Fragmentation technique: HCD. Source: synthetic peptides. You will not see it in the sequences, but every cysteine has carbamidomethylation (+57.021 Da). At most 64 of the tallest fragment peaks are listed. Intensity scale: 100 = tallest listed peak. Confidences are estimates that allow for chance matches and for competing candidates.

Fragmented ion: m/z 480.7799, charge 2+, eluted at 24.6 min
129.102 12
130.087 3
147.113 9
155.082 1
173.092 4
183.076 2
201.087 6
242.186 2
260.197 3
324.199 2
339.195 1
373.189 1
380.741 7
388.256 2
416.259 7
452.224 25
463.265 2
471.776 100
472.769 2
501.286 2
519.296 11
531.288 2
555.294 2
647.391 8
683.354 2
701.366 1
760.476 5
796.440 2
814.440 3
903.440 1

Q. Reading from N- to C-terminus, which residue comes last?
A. Lysine, written K.

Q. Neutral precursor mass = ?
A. That works out to 959.545 Da: (m/z − 1.00728) × 2.

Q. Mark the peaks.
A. {"y1 +K": 147.11, "y2 +L": 260.20, "y3 +Q": 388.26, "y4 +M": 519.30, "y5 +K": 647.39, "y5++": 324.20, "y6 +L": 760.48, "y6++": 380.74, "y7++ +A": 416.26, "b2 +EA": 201.09, "b6": 701.37, "y1-H2O": 129.10, "y1-NH3": 130.09, "y2-H2O": 242.19, "y4-H2O": 501.29, "b2-H2O": 183.08, "b5-H2O": 555.29, "b6-H2O": 683.35, "b7-H2O": 796.44, "a2": 173.09, "p-H2O++": 471.78, "internal MQL": 373.19}

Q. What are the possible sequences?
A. {"EALKMQLK": "almost certain"}

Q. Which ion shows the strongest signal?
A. That peak, m/z 471.776, is p-H2O++: the whole peptide after loss of water.

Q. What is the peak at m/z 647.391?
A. The peak at m/z 647.391 is y5: the last 5 residues (KMQLK), charge 1+.

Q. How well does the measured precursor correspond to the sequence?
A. Expected m/z 480.7810; deviation -2.2 ppm.